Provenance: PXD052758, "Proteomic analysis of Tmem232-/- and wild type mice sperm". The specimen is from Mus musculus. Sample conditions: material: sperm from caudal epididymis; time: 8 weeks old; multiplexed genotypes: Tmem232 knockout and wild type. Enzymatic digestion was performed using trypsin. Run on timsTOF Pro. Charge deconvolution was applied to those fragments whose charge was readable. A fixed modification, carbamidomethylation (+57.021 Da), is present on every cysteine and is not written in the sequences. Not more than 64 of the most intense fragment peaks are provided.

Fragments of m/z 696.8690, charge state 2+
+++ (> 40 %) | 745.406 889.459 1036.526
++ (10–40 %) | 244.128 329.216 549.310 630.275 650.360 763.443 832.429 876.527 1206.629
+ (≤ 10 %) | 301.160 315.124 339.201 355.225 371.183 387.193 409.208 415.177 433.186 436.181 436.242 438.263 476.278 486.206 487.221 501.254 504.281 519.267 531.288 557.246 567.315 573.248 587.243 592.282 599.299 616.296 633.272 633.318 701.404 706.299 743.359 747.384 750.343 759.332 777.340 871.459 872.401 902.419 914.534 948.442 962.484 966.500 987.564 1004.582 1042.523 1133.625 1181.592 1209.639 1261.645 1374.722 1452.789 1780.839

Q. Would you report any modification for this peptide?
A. No modification to report.

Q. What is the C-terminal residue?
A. K (lysine).

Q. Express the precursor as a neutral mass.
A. Neutral mass = 2 × (m/z − 1.00728) = 1391.723 Da.

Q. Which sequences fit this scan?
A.
* SVGIFGSPWMALK (very high)

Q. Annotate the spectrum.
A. 745.406: y6 | 889.459: y8 | 1036.526: y9 | 1206.629: y11 | 244.128: b3 | 504.281: b5 | 339.201: b4-H2O | 415.177: int. PWM | 599.299: int. PWMAL

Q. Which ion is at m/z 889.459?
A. That peak, m/z 889.459, is y8: the last 8 residues (GSPWMALK), charge 1+.

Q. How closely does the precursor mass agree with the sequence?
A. theoretical_mz=696.8708; error=-2.7 ppm.

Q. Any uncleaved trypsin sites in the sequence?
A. No missed cleavages.

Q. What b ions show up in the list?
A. b3 and b5.